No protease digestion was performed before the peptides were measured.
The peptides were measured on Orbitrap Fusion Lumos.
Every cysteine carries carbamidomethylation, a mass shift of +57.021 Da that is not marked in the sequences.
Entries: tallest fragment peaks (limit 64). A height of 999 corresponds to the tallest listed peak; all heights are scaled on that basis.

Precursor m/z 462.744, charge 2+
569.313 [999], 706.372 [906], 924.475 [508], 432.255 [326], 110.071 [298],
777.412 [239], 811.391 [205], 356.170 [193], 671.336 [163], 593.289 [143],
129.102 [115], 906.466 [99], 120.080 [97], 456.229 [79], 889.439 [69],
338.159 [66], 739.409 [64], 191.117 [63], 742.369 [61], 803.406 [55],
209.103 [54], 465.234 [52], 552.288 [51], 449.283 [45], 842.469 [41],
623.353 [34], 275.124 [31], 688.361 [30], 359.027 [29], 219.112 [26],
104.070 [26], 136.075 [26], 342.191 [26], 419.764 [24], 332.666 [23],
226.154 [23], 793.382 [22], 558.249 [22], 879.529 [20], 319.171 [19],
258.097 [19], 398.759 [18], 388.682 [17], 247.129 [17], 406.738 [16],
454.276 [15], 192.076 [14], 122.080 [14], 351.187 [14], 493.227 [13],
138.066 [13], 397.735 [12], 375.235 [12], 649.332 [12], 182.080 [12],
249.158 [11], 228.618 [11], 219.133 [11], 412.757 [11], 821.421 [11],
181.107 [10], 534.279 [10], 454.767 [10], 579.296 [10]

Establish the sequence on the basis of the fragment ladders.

The precursor is at m/z 462.744, its charge is 2+, and its neutral mass is 923.473 Da.

y ions in order from the C-terminus, measured from water plus a proton (19.018):
y2 219.133: +200.115 = a mass that would fit L/I + S, or T + V
y3 375.235: +156.102 = R
y4 432.255: +57.020 = G
y5 569.313: +137.058 = H
y6 706.372: +137.059 = H
y7 777.412: +71.040 = A
From the last y ion to the whole peptide (MH+): 147.07 = F

b series, read from the N-terminus, starting from a proton (1.007):
b2 219.112: +218.105 = a mass that would fit A + F
b3 356.170: +137.058 = H
b4 493.227: +137.057 = H
b? 793.382: +300.155 = an unread stretch
Remaining mass between the last b ion and MH+ - H2O: 113.09 = L/I

b 793.382 plus y 219.133 differs from the neutral mass plus two protons by 87.03 = S

Match: FAHHGRSL, calculated mass 923.473 Da. The ladders do not distinguish L from I.

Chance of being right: 99%
Marked peaks:
- y2, 219.133
- y3, 375.235
- y4, 432.255
- y5, 569.313
- y6, 706.372
- y7, 777.412
- b2, 219.112
- b3, 356.170
- b4, 493.227
- b7, 793.382
- y5-17, 552.288
- y6-18, 688.361
- b3-18, 338.159
- b7-17^2, 388.682
- a2, 191.117
- a4, 465.234
- parent, 924.475
- internal AH-28, 181.107
- internal AH, 209.103
- internal HH-28, 247.129
- internal HH, 275.124
- internal HGR, 351.187
- Imm-H, 110.071
- Imm-F, 120.080